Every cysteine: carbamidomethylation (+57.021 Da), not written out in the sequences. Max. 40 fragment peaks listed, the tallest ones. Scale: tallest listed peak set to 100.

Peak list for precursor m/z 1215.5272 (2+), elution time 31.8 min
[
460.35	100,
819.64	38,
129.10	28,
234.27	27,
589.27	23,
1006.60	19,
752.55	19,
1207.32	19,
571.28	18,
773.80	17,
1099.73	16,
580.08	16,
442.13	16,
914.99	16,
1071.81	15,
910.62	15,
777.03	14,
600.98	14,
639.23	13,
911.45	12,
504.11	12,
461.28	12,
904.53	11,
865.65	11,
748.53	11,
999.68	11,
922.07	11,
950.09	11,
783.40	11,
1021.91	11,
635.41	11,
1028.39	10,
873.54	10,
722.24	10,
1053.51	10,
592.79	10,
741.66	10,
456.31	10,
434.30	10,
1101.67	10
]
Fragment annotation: 234.27: y2 +SK, 460.35: y4 +PE, 589.27: y5 +E, 752.55: y6 +Y, 865.65: y7 +L, 873.54: b8, 1101.67: b10 +NN, 129.10: y1-H2O, 571.28: y5-H2O, 1028.39: y8 or y17-H2O^2+, 461.28: y4 isotope
Peptide call: KNDQDASNNNWDYLYEPESK
Probability: 0.99
Competing matches: none close
Modified residues: none; Formula: C104H148N28O40; Error: -0.4 ppm; Matched intensity: 40%; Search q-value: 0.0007; Protein match: ATP synthase gamma chain (atpG, P57123)

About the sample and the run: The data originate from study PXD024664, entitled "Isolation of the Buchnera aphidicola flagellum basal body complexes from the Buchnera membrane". Species sampled: Buchnera aphidicola str. APS (Acyrthosiphon pisum). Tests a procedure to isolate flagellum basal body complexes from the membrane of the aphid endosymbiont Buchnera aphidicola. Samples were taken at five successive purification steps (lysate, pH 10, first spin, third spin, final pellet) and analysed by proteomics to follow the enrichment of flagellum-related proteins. Sample conditions: strain: APS (symbiont of Acyrthosiphon pisum); material: Buchnera cells isolated from pea aphids; host: Acyrthosiphon pisum line LSR1, 4th instar. Proteins were cut into peptides with trypsin. Acquired on Orbitrap Fusion. Expect fragment mass errors of up to 0.5 m/z.